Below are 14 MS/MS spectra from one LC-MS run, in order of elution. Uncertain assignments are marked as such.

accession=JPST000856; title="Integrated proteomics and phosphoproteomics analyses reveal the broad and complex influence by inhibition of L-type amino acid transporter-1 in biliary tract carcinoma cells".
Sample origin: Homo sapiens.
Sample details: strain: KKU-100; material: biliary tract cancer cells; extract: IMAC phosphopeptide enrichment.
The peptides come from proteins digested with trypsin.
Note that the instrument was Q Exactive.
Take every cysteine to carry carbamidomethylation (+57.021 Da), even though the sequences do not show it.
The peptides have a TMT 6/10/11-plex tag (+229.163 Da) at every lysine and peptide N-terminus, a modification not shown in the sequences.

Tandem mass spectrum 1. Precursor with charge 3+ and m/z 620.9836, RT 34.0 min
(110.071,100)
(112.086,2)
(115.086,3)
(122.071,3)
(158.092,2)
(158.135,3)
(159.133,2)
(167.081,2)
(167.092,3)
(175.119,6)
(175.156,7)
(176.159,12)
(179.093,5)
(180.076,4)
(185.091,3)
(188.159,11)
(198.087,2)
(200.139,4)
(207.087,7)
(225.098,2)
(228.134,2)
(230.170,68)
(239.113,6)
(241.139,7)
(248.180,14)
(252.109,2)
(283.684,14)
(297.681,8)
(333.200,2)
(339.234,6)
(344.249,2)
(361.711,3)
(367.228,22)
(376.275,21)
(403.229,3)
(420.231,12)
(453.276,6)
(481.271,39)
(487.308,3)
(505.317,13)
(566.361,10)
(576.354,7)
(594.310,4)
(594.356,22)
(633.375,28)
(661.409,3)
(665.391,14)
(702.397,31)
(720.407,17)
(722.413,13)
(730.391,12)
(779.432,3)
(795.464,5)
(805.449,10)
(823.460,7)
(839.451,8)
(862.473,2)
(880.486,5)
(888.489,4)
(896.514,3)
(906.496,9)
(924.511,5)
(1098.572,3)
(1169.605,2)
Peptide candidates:
#1 HNIAGTTHS[Phospho]GAEK [95%]
Modified residues: phosphorylation on S9 | Bonds covered: 11 of 12 | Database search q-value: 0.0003 | Order not fixed by the main ion series: H8-S9
Fragment annotation: 376.275 y1, 505.317 y2, 576.354 y3, 633.375 y4, 367.228 b1, 481.271 b2, 241.139 b2^2, 594.356 b3, 297.681 b3^2, 665.391 b4, 333.200 b4^2, 722.413 b5, 361.711 b5^2, 823.460 b6, 924.511 b7, 487.308 y2-18, 702.397 y5-98, 839.451 y6-98, 420.231 y6-98^2, 1098.572 y9-98, 1169.605 y10-98, 805.449 b6-18, 403.229 b6-18^2, 906.496 b7-18, 594.310 b10-98^2, 339.234 a1, 453.276 a2, 566.361 a3, 795.464 a6, 896.514 a7, 200.139 int. NI-28, 228.134 int. NI, 239.113 int. TH, 110.071 imm H, 230.170 cleaved tag

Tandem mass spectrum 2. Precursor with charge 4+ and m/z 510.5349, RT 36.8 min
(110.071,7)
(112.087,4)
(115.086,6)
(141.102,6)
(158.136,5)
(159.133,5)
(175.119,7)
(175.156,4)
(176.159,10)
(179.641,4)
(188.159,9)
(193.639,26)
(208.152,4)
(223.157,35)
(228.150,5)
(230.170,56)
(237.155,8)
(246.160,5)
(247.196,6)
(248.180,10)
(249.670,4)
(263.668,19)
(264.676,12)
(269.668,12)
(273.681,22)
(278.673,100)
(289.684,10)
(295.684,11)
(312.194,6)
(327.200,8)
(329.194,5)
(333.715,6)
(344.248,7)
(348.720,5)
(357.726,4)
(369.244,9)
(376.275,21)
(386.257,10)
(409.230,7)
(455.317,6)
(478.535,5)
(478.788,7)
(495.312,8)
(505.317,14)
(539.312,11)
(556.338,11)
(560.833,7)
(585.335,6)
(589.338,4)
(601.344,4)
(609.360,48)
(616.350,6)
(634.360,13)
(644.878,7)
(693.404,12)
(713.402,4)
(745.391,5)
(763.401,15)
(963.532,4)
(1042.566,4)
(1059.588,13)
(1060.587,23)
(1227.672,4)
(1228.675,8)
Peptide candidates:
#1 RST[Phospho]PAPKEEEK [90%]
#2 RS[Phospho]TPAPKEEEK [10%]
The doubt is over which residue is modified.
Modified residues: phosphorylation on T3 | Bonds covered: 10 of 10 | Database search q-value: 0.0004 | Order not fixed by the main ion series: none
Fragment annotation for the first candidate: 376.275 y1, 505.317 y2, 634.360 y3, 763.401 y4, 560.833 y5^2, 609.360 y6^2, 644.878 y7^2, 693.404 y8^2, 193.639 b1^2, 237.155 b2^2, 616.350 y3-18, 745.391 y4-18, 228.150 b2-18^2, 556.338 b3-98, 278.673 b3-98^2, 327.200 b4-98^2, 455.317 int. PK, 713.402 int. PKEE, 112.087 imm R-17, 230.170 cleaved tag

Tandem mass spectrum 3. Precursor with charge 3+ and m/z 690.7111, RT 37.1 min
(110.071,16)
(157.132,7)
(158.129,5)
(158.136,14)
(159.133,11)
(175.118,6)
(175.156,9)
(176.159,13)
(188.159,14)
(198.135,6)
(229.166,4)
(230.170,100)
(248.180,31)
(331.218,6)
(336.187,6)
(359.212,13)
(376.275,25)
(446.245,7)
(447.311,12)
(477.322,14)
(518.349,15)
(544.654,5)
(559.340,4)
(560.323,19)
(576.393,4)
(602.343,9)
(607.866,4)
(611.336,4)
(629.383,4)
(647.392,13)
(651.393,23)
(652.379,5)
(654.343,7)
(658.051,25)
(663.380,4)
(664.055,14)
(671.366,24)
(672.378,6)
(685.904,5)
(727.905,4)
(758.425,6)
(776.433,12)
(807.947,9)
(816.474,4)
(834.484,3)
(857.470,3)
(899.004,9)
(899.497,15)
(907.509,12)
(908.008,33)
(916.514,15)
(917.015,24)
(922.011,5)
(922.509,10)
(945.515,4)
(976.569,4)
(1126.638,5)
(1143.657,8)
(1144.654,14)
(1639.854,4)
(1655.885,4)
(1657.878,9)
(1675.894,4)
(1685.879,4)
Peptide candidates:
#1 ESRS[Phospho]PAKEEAAK [99%]
Modified residues: phosphorylation on S4 | Bonds covered: 9 of 11 | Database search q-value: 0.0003 | Order not fixed by the main ion series: P5-K7
Fragment annotation: 376.275 y1, 447.311 y2, 518.349 y3, 647.392 y4, 776.433 y5, 651.393 y8^2, 359.212 b1, 446.245 b2, 602.343 b3, 629.383 y4-18, 758.425 y5-18, 685.904 y9-98^2, 671.366 b4-98, 336.187 b4-98^2, 663.380 b8-98^2, 727.905 b9-98^2, 331.218 a1, 658.051 prec-98^3, 230.170 cleaved tag

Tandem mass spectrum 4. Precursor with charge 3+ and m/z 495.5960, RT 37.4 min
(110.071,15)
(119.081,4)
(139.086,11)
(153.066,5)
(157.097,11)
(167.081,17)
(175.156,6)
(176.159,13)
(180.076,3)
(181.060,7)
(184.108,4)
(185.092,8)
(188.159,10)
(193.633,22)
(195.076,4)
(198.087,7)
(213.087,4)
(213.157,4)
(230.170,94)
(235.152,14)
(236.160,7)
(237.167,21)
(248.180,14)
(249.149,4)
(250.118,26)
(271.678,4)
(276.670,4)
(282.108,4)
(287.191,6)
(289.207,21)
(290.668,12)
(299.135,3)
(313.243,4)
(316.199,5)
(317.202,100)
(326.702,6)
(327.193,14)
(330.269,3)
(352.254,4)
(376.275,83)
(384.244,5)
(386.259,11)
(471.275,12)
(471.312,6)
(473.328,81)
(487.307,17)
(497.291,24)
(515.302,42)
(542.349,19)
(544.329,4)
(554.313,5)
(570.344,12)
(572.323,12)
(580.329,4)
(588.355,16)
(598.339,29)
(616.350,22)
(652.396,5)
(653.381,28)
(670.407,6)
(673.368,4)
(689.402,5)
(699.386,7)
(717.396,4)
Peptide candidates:
#1 SPTTTQS[Phospho]PK [99%]
Modified residues: phosphorylation on S7 | Bonds covered: 6 of 8 | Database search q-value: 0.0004 | Order not fixed by the main ion series: P2-T3, Q6-S7
Fragment annotation: 376.275 y1, 473.328 y2, 237.167 y2^2, 317.202 b1, 515.302 b3, 616.350 b4, 717.396 b5, 542.349 y3-98, 271.678 y3-98^2, 670.407 y4-98, 497.291 b3-18, 598.339 b4-18, 699.386 b5-18, 289.207 a1, 386.259 a2, 487.307 a3, 588.355 a4, 689.402 a5, 230.170 cleaved tag

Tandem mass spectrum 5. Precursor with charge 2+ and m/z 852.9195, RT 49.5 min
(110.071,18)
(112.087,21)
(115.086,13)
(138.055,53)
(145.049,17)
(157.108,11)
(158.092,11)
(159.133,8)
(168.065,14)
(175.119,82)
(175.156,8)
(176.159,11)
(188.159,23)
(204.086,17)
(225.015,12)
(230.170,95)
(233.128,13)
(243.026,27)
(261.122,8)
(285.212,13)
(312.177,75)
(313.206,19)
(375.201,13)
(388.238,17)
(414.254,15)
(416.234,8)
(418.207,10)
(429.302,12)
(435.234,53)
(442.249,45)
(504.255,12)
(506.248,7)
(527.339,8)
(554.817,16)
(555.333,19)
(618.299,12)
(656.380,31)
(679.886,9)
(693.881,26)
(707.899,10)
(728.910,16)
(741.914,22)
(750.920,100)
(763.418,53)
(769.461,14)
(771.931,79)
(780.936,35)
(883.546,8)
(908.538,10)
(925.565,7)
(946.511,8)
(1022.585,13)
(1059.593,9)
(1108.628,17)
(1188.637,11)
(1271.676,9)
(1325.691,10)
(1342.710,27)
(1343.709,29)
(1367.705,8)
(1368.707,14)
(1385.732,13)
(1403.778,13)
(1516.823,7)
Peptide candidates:
#1 M[Oxidation]EITIRNS[Phospho]PYR [90%]
Modified residues: oxidation on M1 and phosphorylation on S8 | Bonds covered: 3 of 10 | Order not fixed by the main ion series: M1-E2, I3-S8, P9-Y10
Fragment annotation: 175.119 y1, 435.234 y3, 506.248 b2, 157.108 y1-18, 158.092 y1-17, 418.207 y3-17, 504.255 y4-98, 618.299 y5-98, 442.249 b2-64, 555.333 b3-64, 656.380 b4-64, 769.461 b5-64, 925.565 b6-64, 112.087 imm R-17, 230.170 cleaved tag

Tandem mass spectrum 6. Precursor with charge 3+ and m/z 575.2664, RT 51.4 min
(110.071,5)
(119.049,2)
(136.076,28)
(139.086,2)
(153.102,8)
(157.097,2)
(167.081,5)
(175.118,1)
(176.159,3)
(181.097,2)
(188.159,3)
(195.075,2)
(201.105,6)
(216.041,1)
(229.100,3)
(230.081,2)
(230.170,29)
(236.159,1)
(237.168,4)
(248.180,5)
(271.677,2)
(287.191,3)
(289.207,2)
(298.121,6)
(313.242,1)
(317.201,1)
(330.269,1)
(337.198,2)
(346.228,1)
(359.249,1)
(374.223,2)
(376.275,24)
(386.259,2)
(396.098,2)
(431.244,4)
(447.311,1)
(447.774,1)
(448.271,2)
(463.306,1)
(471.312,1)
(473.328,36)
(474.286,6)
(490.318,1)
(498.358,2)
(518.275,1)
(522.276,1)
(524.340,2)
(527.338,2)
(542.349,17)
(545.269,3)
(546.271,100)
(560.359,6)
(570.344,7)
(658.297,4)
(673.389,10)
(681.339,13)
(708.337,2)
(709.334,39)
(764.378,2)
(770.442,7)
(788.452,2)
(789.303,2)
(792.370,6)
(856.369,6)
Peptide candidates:
#1 GSGDYM[Oxidation]PMS[Phospho]PK [99%]
Modified residues: oxidation on M6 and phosphorylation on S9 | Bonds covered: 8 of 10 | Order not fixed by the main ion series: P7-S9
Fragment annotation: 376.275 y1, 473.328 y2, 237.168 y2^2, 287.191 b1, 374.223 b2, 431.244 b3, 546.271 b4, 709.334 b5, 856.369 b6, 359.249 y1-17, 542.349 y3-98, 271.677 y3-98^2, 673.389 y4-98, 337.198 y4-98^2, 770.442 y5-98, 792.370 b6-64, 346.228 a2, 518.275 a4, 681.339 a5, 201.105 int. PM-28, 229.100 int. PM, 396.098 int. PMS[Phospho], 136.076 imm Y, 230.170 cleaved tag

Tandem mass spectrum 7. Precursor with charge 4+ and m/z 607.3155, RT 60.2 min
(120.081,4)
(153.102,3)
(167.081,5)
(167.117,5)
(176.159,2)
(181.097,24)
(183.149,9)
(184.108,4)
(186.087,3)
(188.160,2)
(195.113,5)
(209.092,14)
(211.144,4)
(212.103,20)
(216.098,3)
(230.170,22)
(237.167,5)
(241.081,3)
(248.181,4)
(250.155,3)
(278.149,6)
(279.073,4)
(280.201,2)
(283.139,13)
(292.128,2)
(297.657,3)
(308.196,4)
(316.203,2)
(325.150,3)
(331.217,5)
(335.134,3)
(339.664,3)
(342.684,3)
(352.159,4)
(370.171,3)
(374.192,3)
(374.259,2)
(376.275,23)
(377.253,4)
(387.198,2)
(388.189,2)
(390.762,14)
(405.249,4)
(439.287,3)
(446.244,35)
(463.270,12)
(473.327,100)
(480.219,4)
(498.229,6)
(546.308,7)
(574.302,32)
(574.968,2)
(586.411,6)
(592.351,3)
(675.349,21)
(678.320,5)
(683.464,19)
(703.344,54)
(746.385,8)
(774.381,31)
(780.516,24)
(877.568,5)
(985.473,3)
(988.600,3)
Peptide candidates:
#1 TDQEAPNASQPT[Phospho]PPPLPK [55%]
#2 TDQEAPNAS[Phospho]QPTPPPLPK [45%]
The doubt is over which residue is modified.
Fragment annotation for the first candidate: 376.275 y1, 473.327 y2, 237.167 y2^2, 586.411 y3, 683.464 y4, 780.516 y5, 390.762 y5^2, 877.568 y6, 439.287 y6^2, 331.217 b1, 446.244 b2, 574.302 b3, 703.344 b4, 774.381 b5, 985.473 b7, 546.308 a3, 675.349 a4, 746.385 a5, 167.117 int. PP-28, 183.149 int. PL-28, 184.108 int. PN-28, 186.087 int. NA, 195.113 int. PP, 211.144 int. PL, 212.103 int. PN, 216.098 int. SQ, 279.073 int. PT[Phospho], 283.139 int. APN, 308.196 int. PPL, 370.171 int. PNAS, 405.249 int. PPPL, 498.229 int. PNASQ, 230.170 cleaved tag

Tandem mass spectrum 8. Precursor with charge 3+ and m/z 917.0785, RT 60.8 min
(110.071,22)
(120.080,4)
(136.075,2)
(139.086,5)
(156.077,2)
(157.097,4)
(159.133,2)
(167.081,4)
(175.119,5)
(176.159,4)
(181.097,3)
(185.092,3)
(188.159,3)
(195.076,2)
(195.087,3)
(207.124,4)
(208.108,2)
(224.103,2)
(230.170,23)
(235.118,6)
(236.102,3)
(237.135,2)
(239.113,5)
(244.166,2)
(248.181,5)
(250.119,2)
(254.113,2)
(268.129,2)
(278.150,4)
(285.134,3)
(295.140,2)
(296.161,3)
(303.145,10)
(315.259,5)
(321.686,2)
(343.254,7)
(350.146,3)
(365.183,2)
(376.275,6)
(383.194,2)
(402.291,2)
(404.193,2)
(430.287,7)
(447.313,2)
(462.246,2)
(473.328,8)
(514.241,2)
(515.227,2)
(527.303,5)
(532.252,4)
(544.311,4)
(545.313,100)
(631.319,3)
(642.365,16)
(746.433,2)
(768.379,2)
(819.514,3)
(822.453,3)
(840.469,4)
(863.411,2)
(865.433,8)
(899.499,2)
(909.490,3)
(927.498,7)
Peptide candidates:
#1 LSDPPTSPSS[Phospho]PSQM[Oxidation]M[Oxidation]PHVQTHF [60%]
#2 LSDPPTSPSSPS[Phospho]QM[Oxidation]M[Oxidation]PHVQTHF [20%]
#3 LSDPPTSPS[Phospho]SPSQM[Oxidation]M[Oxidation]PHVQTHF [15%]
The doubt is over which residue is modified.
Fragment annotation for the first candidate: 303.145 y2, 404.193 y3, 532.252 y4, 631.319 y5, 768.379 y6, 865.433 y7, 343.254 b1, 430.287 b2, 545.313 b3, 642.365 b4, 840.469 b6, 927.498 b7, 285.134 y2-18, 514.241 y4-18, 515.227 y4-17, 527.303 b3-18, 822.453 b6-18, 909.490 b7-18, 315.259 a1, 402.291 a2, 899.499 a7, 157.097 int. SP-28, 167.081 int. SP-18, 185.092 int. SP, 207.124 int. PH-28, 235.118 int. PH, 237.135 int. HV, 239.113 int. TH, 278.150 int. PPT-18, 296.161 int. PPT, 383.194 int. PPTS, 462.246 int. PHVQ, 110.071 imm H, 120.080 imm F, 230.170 cleaved tag

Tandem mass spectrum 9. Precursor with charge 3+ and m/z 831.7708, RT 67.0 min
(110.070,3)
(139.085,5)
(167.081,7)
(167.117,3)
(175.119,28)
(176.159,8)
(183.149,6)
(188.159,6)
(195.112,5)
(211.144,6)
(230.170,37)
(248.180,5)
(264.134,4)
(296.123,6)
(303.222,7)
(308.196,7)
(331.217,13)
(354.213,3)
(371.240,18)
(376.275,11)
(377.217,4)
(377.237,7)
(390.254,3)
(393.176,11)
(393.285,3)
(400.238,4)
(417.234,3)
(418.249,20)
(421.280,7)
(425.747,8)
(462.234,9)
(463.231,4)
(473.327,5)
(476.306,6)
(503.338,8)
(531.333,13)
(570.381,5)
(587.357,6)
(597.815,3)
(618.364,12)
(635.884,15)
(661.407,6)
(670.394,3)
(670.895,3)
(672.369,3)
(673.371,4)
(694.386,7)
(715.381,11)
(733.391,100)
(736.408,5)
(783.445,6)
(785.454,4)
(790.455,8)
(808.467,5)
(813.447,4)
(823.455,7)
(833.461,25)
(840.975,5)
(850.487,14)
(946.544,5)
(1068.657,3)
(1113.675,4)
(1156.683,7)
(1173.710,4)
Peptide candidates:
#1 TSISDPPES[Phospho]PPLLPPREPVR [99%]
Modified residues: phosphorylation on S9 | Bonds covered: 11 of 19 | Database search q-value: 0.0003 | Order not fixed by the main ion series: P6-S9, P11-L13, P15-E17, P18-V19
Fragment annotation: 175.119 y1, 371.240 y3, 377.217 y6^2, 850.487 y7, 425.747 y7^2, 1173.710 y10, 587.357 y10^2, 635.884 y11^2, 331.217 b1, 418.249 b2, 531.333 b3, 618.364 b4, 733.391 b5, 354.213 y3-17, 736.408 y6-17, 833.461 y7-17, 417.234 y7-17^2, 946.544 y8-17, 1156.683 y10-17, 670.394 y12-98^2, 783.445 y14-98^2, 400.238 b2-18, 715.381 b5-18, 303.222 a1, 390.254 a2, 503.338 a3, 167.117 int. PP-28, 183.149 int. PL-28, 195.112 int. PP, 211.144 int. PL, 308.196 int. PPL, 421.280 int. PPLL, 230.170 cleaved tag, 670.895 y12-98^2 isotope

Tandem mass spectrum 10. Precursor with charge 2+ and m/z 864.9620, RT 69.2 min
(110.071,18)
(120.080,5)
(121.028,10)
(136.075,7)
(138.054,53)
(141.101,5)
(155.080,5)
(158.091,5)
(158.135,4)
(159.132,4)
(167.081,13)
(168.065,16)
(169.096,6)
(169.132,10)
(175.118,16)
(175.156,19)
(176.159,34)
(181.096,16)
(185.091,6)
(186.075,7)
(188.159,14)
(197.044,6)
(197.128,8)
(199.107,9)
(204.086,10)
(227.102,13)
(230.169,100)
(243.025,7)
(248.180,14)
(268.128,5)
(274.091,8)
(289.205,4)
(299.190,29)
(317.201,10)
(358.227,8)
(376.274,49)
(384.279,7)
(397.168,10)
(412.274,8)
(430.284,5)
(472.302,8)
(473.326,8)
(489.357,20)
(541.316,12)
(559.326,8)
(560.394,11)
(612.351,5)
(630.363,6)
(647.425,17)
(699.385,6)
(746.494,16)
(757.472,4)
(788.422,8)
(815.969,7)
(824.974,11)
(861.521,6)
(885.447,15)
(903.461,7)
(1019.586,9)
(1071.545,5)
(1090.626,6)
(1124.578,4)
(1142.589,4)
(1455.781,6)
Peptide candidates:
#1 S[Phospho]IEASADVSALK [90%]
#2 SIEAS[Phospho]ADVSALK [10%]
The doubt is over which residue is modified.
Modified residues: phosphorylation on S1 | Bonds covered: 9 of 11 | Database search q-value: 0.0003 | Order not fixed by the main ion series: I2-E3, S5-A6
Fragment annotation for the first candidate: 376.274 y1, 489.357 y2, 560.394 y3, 647.425 y4, 746.494 y5, 861.521 y6, 1019.586 y8, 1090.626 y9, 397.168 b1, 412.274 b2-98, 541.316 b3-98, 612.351 b4-98, 699.385 b5-98, 885.447 b7-98, 1071.545 b9-98, 1142.589 b10-98, 815.969 prec-98^2, 230.169 cleaved tag

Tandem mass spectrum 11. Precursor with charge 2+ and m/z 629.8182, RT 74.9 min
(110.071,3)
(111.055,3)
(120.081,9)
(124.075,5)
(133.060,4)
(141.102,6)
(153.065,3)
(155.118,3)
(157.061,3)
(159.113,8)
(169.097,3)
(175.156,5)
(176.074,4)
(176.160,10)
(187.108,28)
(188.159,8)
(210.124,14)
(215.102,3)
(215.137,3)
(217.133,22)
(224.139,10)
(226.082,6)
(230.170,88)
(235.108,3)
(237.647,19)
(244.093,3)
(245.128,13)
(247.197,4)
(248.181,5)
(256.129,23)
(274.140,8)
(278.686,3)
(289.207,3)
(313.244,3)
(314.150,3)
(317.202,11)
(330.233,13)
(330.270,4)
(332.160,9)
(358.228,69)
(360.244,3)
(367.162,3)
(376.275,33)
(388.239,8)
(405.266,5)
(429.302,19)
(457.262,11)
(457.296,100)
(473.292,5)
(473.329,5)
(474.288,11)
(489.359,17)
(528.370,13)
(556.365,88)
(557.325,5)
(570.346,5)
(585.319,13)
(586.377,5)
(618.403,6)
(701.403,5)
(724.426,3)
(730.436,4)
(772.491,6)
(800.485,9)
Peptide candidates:
#1 QVVPFS[Phospho]SSV [40%]
#2 QVVPFSS[Phospho]SV [35%]
#3 QVVPFSSS[Phospho]V [20%]
The doubt is over which residue is modified.
Fragment annotation for the first candidate: 358.228 b1, 457.296 b2, 556.365 b3, 800.485 b5, 187.108 y2-18, 274.140 y3-18, 330.233 a1, 429.302 a2, 528.370 a3, 772.491 a5, 217.133 int. PF-28, 245.128 int. PF, 120.081 imm F, 230.170 cleaved tag

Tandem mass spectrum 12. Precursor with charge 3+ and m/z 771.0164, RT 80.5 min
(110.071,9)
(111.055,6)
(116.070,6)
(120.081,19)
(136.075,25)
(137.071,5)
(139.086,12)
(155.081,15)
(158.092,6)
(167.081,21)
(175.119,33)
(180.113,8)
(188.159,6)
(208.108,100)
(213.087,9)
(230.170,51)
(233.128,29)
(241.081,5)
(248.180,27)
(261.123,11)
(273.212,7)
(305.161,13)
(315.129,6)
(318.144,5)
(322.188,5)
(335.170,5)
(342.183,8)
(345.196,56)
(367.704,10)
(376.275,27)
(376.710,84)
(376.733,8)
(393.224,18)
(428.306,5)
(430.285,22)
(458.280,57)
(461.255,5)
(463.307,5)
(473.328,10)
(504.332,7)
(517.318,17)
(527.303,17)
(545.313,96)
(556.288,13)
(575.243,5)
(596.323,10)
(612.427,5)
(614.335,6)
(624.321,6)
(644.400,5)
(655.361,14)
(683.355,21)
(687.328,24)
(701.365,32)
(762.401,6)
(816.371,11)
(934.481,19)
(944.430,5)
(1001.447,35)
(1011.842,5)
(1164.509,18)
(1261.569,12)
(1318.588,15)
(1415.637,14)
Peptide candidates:
#1 DLSSS[Phospho]PPGPYGQEMYAFR [80%]
#2 DLSS[Phospho]SPPGPYGQEMYAFR [20%]
The doubt is over which residue is modified.
Fragment annotation for the first candidate: 175.119 y1, 322.188 y2, 393.224 y3, 556.288 y4, 687.328 y5, 816.371 y6, 944.430 y7, 1001.447 y8, 1164.509 y9, 1261.569 y10, 1318.588 y11, 1415.637 y12, 345.196 b1, 458.280 b2, 545.313 b3, 158.092 y1-17, 305.161 y2-17, 527.303 b3-18, 614.335 b4-18, 701.365 b5-98, 430.285 a2, 517.318 a3, 155.081 int. PG, 233.128 int. PY-28, 261.123 int. PY, 315.129 int. GQE, 318.144 int. GPY, 575.243 int. PYGQE, 120.081 imm F, 136.075 imm Y, 230.170 cleaved tag

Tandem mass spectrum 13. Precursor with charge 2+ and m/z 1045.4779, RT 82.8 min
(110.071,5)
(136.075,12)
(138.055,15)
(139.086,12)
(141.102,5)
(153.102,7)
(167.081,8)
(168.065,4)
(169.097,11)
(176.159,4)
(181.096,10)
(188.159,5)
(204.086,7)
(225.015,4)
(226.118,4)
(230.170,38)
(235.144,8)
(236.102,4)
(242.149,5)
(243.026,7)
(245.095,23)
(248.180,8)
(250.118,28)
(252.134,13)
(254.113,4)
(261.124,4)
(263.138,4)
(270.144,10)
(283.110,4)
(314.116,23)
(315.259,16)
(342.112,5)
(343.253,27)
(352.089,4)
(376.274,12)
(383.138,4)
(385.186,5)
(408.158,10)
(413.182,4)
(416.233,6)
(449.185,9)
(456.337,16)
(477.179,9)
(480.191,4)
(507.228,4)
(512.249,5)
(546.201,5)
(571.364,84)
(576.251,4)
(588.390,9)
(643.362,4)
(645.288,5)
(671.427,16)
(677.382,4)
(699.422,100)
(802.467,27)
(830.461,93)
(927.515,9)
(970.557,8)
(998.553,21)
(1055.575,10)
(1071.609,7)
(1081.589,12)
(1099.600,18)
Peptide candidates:
#1 ILDQMPATPSS[Phospho]PM[Oxidation]YVD [90%]
#2 ILDQMPATPS[Phospho]SPM[Oxidation]YVD [5%]
The doubt is over which residue is modified.
Modified residues: phosphorylation on S11 and oxidation on M13 | Bonds covered: 8 of 15 | Order not fixed by the main ion series: P9-D16
Fragment annotation for the first candidate: 343.253 b1, 456.337 b2, 571.364 b3, 699.422 b4, 830.461 b5, 927.515 b6, 998.553 b7, 1099.600 b8, 1081.589 b8-18, 315.259 a1, 671.427 a4, 802.467 a5, 970.557 a7, 1071.609 a8, 141.102 int. PA-28, 169.097 int. PA, 235.144 int. YV-28, 245.095 int. PM[Oxidation], 252.134 int. PAT-18, 263.138 int. YV, 270.144 int. PAT, 352.089 int. PSS[Phospho], 408.158 int. PM[Oxidation]Y, 507.228 int. PM[Oxidation]YV, 136.075 imm Y, 230.170 cleaved tag

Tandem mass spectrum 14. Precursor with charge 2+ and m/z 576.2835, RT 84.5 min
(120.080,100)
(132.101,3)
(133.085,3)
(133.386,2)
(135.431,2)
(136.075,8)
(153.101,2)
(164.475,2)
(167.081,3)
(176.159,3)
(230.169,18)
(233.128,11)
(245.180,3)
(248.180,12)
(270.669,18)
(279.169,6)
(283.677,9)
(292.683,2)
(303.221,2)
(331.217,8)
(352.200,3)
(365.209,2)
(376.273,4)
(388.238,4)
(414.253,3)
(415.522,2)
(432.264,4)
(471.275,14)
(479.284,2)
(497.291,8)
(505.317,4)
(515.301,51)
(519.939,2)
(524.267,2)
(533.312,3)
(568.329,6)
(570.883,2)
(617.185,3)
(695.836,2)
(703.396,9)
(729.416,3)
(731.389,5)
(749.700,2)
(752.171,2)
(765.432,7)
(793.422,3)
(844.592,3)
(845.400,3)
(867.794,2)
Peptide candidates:
#1 TTTPY[Phospho]FL [70%]
#2 TTT[Phospho]PYFL [25%]
The doubt is over which residue is modified.
Fragment annotation for the first candidate: 132.101 y1, 279.169 y2, 331.217 b1, 432.264 b2, 533.312 b3, 414.253 b2-18, 515.301 b3-18, 303.221 a1, 505.317 a3, 120.080 imm F, 136.075 imm Y, 230.169 cleaved tag